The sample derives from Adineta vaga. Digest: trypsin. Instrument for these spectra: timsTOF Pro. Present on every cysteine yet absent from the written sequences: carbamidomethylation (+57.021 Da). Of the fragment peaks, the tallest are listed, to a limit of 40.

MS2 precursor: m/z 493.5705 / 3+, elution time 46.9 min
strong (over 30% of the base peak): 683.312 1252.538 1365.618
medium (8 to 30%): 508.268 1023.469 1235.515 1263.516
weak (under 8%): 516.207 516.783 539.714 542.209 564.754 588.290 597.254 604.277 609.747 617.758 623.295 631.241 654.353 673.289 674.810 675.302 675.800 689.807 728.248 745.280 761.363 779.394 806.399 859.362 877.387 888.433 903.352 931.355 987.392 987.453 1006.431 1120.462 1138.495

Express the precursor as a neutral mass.
1477.690 Da, calculated as (m/z − 1.00728) × 3.

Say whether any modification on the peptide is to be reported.
No, there is none to report.

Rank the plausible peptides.
LINDEDRDWFR
ID confidence: almost certain, 99%

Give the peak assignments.
508.268 y3, 516.207 internal DEDR, 623.295 y4, 683.312 y10 2+, 779.394 y5, 877.387 y6-NH3, 1006.431 y7-NH3, 1023.469 y7, 1138.495 y8, 1235.515 y9-NH3, 1252.538 y9, 1365.618 y10